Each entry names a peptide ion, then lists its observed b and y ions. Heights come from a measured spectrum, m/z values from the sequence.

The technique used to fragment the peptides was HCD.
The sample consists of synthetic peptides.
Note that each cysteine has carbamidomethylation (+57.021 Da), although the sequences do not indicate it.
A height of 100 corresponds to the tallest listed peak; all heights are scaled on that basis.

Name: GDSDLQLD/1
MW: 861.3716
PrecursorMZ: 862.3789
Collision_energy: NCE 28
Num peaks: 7
134.045 9 y1
375.115 17 b4
375.187 45 y3
488.199 76 b5
488.271 10 y4
616.257 100 b6
729.341 97 b7

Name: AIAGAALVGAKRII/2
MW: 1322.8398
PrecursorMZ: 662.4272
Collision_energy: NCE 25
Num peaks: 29
185.128 21 b2
245.186 1 y2
256.166 9 b3
313.187 11 b4
384.224 21 b5
401.287 13 y3
435.300 4 y8++
455.261 36 b6
470.819 12 y9++
506.337 7 y10++
529.382 8 y4
534.848 35 y11++
540.338 35 b12++
568.345 27 b7
570.367 100 y12++
596.880 34 b13++
600.419 9 y5
626.909 8 y13++
657.441 78 y6
667.414 19 b8
724.435 3 b9
756.509 47 y7
795.472 3 b10
869.593 29 y8
923.567 2 b11
940.630 26 y9
1011.667 6 y10
1068.689 13 y11
1139.726 20 y12

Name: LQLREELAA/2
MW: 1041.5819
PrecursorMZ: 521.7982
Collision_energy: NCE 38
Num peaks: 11
161.092 21 y2
242.150 13 b2
385.214 3 b6++
511.335 5 b4
640.378 6 b5
688.362 5 y6
769.420 100 b6
801.446 24 y7
882.504 28 b7
929.505 6 y8
953.541 4 b8

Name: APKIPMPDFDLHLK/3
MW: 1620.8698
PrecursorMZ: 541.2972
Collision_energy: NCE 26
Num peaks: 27
147.113 6 y1
169.097 5 b2
254.168 29 b5++
260.197 5 y2
297.192 7 b3
319.688 5 b6++
386.721 12 y6++
397.256 4 y3
410.276 35 b4
425.728 4 b8++
492.761 100 y8++
507.329 23 b5
510.340 11 y4
558.281 2 y9++
606.808 11 y10++
625.367 15 y5
638.369 56 b6
663.350 8 y11++
681.847 4 b12++
727.397 9 y12++
738.389 2 b13++
772.435 30 y6
775.924 6 y13++
850.449 5 b8
887.462 26 y7
984.515 75 y8
1212.608 6 y10

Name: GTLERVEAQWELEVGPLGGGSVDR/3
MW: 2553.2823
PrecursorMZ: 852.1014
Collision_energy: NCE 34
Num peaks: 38
175.119 30 y1
272.160 1 b3
290.146 3 y2
389.214 2 y3
393.211 2 b7++
429.227 15 y9++
457.738 4 y10++
476.246 3 y4
492.759 5 b9++
533.268 6 y5
557.304 7 b5
571.794 5 y12++
585.799 7 b10++
590.289 17 y6
647.311 58 y7
650.320 14 b11++
656.373 3 b6
692.857 1 y14++
706.862 3 b12++
760.395 17 y8
771.383 3 b13++
785.415 18 b7
856.452 11 b8
857.448 75 y9
914.469 100 y10
984.511 47 b9
999.500 2 y19++
1013.537 32 y11
1142.580 20 y12
1170.590 17 b10
1255.664 10 y13
1299.633 23 b11
1384.707 4 y14
1412.717 4 b12
1541.759 13 b13
1640.828 3 b14
1697.849 5 b15
1698.845 3 y16

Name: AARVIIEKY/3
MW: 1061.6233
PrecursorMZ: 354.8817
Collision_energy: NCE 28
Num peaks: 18
143.081 9 b2
150.095 6 b3++
182.081 14 y1
199.629 10 b4++
256.171 10 b5++
276.655 11 y4++
299.183 71 b3
310.176 100 y2
333.197 1 y5++
398.251 99 b4
439.219 43 y3
460.782 11 y7++
496.300 36 y8++
511.335 81 b5
552.303 40 y4
624.419 3 b6
665.387 3 y5
753.462 2 b7

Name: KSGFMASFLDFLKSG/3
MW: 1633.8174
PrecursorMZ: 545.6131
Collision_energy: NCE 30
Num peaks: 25
163.071 17 y2
216.134 2 b2
273.156 2 b3
276.163 7 y5++
291.166 40 y3
311.655 3 b6++
333.676 3 y6++
355.171 5 b7++
390.219 8 y7++
404.250 31 y4
420.224 8 b4
428.705 2 b8++
463.753 3 y8++
542.760 2 b10++
622.302 23 b6
666.346 100 y6
709.334 45 b7
779.430 29 y7
856.402 85 b8
926.498 6 y8
969.486 7 b9
1013.530 3 y9
1084.513 11 b10
1231.582 2 b11
1344.666 3 b12

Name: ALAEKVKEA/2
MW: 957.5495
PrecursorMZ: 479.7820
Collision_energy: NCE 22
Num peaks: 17
185.128 57 b2
219.098 13 y2
256.166 16 b3
347.193 9 y3
352.203 2 y6++
385.208 9 b4
387.721 71 y7++
435.258 64 b8++
444.263 44 y8++
446.261 12 y4
513.303 4 b5
574.356 16 y5
612.372 19 b6
703.398 23 y6
740.466 21 b7
774.436 100 y7
887.520 3 y8

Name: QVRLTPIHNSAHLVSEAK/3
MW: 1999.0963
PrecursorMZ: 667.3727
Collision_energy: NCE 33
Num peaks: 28
147.113 56 y1
218.150 67 y2
348.214 4 b6++
392.222 7 y7++
434.225 30 y4
473.285 33 b8++
528.278 15 y10++
530.307 41 b9++
533.293 19 y5
573.823 15 b10++
596.807 41 y11++
598.367 22 b5
609.341 26 b11++
646.377 22 y6
677.871 85 b12++
734.413 41 b13++
783.436 41 y7
783.947 41 b14++
808.504 100 b7
827.463 7 b15++
854.473 7 y8
891.984 19 b16++
927.503 7 b17++
941.505 33 y9
945.563 15 b8
1055.548 41 y10
1192.607 7 y11
1217.675 7 b11

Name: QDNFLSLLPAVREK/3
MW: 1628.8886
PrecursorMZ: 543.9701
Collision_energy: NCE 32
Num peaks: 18
147.113 2 y1
244.093 2 b2
350.211 42 y6++
358.136 1 b3
406.753 5 y7++
432.257 2 y3
505.204 3 b4
506.811 5 y9++
531.325 5 y4
563.353 4 y10++
602.362 10 y5
636.887 2 y11++
699.415 100 y6
705.320 4 b6
812.499 6 y7
818.404 2 b7
925.583 2 y8
1012.615 3 y9